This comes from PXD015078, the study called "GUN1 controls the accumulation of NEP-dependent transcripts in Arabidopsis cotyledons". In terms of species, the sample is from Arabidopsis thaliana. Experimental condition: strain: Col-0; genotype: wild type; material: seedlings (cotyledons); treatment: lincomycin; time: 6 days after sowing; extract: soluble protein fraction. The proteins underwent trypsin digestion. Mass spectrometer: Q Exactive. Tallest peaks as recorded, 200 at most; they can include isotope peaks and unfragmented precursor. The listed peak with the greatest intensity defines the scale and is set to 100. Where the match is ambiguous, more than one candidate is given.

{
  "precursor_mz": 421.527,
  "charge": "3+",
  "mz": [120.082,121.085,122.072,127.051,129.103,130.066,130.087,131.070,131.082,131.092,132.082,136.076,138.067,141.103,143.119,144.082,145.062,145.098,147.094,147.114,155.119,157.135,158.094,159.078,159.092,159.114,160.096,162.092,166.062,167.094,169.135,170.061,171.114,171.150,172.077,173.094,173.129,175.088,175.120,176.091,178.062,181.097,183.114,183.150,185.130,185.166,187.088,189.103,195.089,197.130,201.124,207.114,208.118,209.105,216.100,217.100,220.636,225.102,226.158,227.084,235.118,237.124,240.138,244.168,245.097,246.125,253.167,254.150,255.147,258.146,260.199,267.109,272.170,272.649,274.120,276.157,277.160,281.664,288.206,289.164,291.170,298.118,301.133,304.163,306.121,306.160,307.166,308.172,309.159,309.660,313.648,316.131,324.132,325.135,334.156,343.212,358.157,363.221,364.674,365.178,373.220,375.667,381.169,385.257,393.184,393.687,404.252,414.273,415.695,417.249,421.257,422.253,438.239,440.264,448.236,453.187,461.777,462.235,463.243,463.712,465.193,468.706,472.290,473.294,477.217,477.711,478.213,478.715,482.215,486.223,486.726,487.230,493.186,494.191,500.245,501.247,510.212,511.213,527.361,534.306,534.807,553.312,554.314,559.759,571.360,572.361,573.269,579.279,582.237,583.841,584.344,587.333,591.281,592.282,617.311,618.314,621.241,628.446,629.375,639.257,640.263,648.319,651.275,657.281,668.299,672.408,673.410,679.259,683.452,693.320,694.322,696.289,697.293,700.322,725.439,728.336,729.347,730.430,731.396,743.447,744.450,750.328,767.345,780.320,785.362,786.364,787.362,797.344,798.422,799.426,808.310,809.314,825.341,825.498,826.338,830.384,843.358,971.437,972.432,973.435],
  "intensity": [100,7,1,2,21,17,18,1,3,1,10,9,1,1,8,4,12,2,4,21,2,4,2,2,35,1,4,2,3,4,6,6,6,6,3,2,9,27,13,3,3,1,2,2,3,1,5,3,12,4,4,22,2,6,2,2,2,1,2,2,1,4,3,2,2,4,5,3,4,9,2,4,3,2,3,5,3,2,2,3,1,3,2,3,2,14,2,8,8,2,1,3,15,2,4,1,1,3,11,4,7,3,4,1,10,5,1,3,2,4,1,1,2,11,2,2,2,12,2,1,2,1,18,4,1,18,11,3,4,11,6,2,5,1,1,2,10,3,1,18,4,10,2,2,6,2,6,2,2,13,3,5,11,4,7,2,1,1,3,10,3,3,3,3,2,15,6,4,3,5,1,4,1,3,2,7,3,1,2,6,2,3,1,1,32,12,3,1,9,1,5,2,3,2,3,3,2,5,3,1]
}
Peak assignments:
ion	m/z
y1 +K	147.114
y2 +E	276.157
y3 +W	462.235
y4 +E	591.281
y5 +H	728.336
y5(2+)	364.674
y6 +G	785.362
y6(2+)	393.184
y7 +W	971.437
y7(2+)	486.223
y8(2+) +F	559.759
b2 +GS	145.062
y1-H2O	129.103
y1-NH3	130.087
y2-H2O	258.146
y2-NH3(2+)	130.066
y4-H2O	573.269
y6-H2O	767.345
y7-H2O(2+)	477.217
y7-NH3(2+)	477.711
b2-H2O	127.051
b3-H2O	274.120
int GHE-H2O	306.121
int GHE	324.132
int WGH	381.169
int HEW	453.187
int SFWG	478.213
int WGHE	510.212
int HEWE	582.237
Imm-F	120.082
Imm-W	159.092
Imm-F 13C	121.085
y1-NH3 13C	131.092
Imm-W 13C	160.096
int GHE 13C	325.135
y5(2+) 13C	365.178
y6(2+) 13C	393.687
y3 13C	463.243
y7(2+) 13C	486.726
y7(2+) 13C2	487.230
int WGHE 13C	511.213
y4 13C	592.282
y6 13C	786.364
y6 13C2	787.362
y7 13C	972.432
y7 13C2	973.435
Call: GSFWGHEWEK (99%)
Molecular formula: C60H75N15O16
Intensity explained: 44%
Backbone bonds with an ion: 8 of 9
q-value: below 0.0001
Protein: Ribonuclease 2 (RNS2, P42814)
Organism: Arabidopsis thaliana
Observed mass: 1261.559 Da
Residues whose order the peaks leave open: G1-S2